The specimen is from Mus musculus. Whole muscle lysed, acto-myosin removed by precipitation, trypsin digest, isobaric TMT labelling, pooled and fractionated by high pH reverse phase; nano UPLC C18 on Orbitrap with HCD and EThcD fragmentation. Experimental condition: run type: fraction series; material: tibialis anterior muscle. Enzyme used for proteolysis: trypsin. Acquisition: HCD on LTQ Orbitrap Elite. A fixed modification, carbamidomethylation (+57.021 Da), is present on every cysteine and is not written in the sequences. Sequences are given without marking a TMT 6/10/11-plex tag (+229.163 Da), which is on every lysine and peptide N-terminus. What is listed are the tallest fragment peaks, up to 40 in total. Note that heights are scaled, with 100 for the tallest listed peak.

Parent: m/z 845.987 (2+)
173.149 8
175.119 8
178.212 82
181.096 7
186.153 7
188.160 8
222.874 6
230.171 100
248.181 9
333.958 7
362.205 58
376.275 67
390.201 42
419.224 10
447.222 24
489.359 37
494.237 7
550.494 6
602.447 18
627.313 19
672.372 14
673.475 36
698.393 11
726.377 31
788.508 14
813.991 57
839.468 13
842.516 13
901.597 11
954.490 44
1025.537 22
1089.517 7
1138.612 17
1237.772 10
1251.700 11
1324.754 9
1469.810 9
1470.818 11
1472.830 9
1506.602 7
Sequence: CGPM[Oxidation]VLDALIK 0.99
Theoretical neutral mass: 1689.9563 Da
Intensity explained: 71%
Backbone bonds with an ion: 8 of 10
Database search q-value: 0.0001
Species: Mus musculus
Neutral mass: 1689.959 Da
Explained peaks: 230.171 = cleaved tag; 362.205 = a1; 376.275 = y1; 390.201 = b1; 419.224 = a2; 447.222 = b2; 489.359 = y2; 602.447 = y3; 627.313 = b4-CH4SO; 673.475 = y4; 726.377 = b5-CH4SO; 788.508 = y5; 813.991 = precursor-CH4SO++; 839.468 = b6-CH4SO; 901.597 = y6; 954.490 = b7-CH4SO; 1089.517 = b8; 1138.612 = b9-CH4SO; 1237.772 = y10-CH4SO; 1251.700 = b10-CH4SO